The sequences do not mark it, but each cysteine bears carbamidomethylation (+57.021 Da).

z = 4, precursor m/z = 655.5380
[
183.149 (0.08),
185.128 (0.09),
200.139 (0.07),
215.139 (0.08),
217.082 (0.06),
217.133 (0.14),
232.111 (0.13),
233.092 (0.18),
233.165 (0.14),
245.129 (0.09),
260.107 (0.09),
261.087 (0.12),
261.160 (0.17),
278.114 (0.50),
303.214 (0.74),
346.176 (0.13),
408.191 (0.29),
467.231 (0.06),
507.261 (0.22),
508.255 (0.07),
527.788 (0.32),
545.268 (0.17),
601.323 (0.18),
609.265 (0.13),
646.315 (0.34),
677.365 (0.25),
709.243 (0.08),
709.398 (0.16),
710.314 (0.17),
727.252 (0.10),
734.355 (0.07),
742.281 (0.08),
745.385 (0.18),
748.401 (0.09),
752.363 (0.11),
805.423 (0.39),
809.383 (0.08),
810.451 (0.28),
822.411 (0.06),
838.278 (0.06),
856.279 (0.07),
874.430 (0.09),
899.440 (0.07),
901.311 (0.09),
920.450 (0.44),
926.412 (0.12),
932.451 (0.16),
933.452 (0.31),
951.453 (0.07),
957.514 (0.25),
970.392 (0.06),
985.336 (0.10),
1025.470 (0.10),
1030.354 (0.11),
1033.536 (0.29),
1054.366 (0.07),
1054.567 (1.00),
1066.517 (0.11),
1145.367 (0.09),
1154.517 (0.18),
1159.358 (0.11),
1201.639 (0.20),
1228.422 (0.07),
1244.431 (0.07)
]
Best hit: SSEESHEDEECVFPFTYKDKR
Confidence: 90%
Precursor error: -0.1 ppm; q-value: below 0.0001; Neutral mass: 2618.123 Da; Order not fixed by the main ion series: S1-D8, E10-V12, Y17-D19, K20-R21
Identified fragments: [(303.21, "y2"), (346.18, "int PFT"), (527.79, "y8²⁺"), (601.32, "y9²⁺"), (709.40, "y5"), (752.36, "int PFTYKD"), (810.45, "y6"), (901.31, "b8"), (957.51, "y7"), (1030.35, "b9"), (1054.57, "y8"), (1201.64, "y9")]

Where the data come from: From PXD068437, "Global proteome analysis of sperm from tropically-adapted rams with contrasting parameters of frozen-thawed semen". Organism of origin: Ovis aries. Label-free shotgun proteomics of sperm from tropically adapted hair rams classified as high or low semen freezability based on the loss of post-thaw motility. Each ram contributed two pooled sperm samples, from odd- and even-numbered collection days, each run in technical duplicate. The aim was to find proteins linked to sperm cryotolerance. Sample conditions: strain: hair sheep. The proteins underwent trypsin digestion. These spectra were measured on Q Exactive Plus.